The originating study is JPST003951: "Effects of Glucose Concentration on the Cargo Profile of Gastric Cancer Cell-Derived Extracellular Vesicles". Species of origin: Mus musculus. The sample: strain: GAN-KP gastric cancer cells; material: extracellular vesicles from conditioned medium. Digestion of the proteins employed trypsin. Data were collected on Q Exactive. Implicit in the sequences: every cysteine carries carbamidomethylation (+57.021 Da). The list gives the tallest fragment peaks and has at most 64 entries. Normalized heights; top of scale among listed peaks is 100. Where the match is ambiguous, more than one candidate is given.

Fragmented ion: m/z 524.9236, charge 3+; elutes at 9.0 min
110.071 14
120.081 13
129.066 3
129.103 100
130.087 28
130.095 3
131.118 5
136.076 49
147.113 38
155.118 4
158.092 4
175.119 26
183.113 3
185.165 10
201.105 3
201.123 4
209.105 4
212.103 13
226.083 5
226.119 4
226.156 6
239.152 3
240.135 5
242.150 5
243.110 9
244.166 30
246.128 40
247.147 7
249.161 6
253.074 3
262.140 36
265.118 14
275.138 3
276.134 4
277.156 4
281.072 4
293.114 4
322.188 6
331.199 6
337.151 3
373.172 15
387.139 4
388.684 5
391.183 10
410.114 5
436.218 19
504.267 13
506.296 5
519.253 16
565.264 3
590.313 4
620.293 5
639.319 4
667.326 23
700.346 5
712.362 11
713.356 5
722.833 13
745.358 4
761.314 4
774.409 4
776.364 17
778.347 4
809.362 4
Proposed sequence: KYEDNQKYLEDK, probability 99%
Theoretical neutral mass: 1571.7468 Da
Share of listed intensity explained: 48%
Measured neutral mass: 1571.749 Da
Annotated peaks: y1-H2O (129.10), y1-NH3 (130.09), imm(Y) (136.08), y1 (147.11), y2 (262.14), b2-NH3 (275.14), y3-H2O (373.17), y3 (391.18), y4 (504.27), prec-NH3³⁺ (519.25), y5 (667.33), y11²⁺ (722.83), b6-NH3 (761.31)